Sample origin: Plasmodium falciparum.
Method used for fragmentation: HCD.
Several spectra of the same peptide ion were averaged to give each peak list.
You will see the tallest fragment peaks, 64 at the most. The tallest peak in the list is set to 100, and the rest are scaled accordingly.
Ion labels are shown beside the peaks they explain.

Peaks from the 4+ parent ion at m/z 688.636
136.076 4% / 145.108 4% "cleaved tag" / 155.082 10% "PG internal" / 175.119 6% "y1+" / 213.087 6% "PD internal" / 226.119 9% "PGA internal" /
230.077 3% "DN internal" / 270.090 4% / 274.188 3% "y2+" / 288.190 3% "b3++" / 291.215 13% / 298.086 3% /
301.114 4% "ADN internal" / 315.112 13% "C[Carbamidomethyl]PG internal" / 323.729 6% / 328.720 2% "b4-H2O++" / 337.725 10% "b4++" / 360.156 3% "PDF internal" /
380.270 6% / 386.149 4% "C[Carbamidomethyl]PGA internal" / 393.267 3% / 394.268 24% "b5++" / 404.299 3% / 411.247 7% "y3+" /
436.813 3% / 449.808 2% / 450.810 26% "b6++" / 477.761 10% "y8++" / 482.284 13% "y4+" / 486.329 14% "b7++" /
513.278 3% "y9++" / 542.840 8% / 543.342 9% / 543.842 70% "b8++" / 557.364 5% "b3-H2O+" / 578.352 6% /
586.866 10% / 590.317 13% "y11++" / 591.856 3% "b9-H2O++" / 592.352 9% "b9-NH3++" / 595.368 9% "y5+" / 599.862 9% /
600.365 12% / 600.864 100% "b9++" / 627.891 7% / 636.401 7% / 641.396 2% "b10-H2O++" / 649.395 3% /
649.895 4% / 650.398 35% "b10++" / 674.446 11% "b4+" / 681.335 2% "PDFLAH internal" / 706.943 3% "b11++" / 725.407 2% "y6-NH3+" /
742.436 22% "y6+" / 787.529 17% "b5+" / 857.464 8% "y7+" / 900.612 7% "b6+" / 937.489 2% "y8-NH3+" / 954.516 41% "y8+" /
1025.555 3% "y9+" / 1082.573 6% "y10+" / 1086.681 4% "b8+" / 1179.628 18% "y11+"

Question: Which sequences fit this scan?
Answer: [iTRAQ4plex]-K[iTRAQ4plex]GTVLLADNVIC[Carbamidomethyl]PGAPDFLAHVR
Reliability: firm
Runners-up: none close

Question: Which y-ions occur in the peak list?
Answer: y1, y2, y3, y4, y5, y6, y7, y8, y9, y10 and y11.

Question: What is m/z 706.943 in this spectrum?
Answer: m/z 706.943 is labelled b11++, which refers to the first 11 residues (KGTVLLADNVI), charge 2+.

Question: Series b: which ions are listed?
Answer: b3, b4, b5, b6, b7, b8, b9, b10 and b11.